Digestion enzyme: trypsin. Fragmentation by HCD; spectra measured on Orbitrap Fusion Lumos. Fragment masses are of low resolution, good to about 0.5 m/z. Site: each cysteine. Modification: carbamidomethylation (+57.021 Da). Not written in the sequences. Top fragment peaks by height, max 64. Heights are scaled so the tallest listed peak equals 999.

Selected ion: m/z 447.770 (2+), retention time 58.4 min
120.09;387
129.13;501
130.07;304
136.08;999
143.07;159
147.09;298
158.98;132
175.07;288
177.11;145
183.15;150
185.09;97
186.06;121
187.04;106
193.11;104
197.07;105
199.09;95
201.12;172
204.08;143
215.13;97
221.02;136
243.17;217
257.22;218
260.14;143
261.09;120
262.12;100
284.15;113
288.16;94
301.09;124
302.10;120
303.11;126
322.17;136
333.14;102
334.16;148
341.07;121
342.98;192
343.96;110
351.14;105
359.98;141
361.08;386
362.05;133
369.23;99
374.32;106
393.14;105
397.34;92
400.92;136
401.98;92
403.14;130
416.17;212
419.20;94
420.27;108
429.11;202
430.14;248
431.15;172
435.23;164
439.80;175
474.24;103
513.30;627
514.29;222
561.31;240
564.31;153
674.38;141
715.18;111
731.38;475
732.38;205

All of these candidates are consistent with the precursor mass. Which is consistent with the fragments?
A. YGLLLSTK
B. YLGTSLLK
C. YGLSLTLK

C, which is YGLSLTLK. Number of matched b and y ions: 6 for A, 6 for B and 9 for C.

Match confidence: 99%
Assignments: y1-H2O 129.13, y7 731.38, y3 361.08, y1 147.09, y5 561.31, y7 isotope 732.38, b3 334.16, y2 260.14, y6 674.38, b2 221.02, y3 isotope 362.05, b4-H2O 403.14, a2 193.11, y4 474.24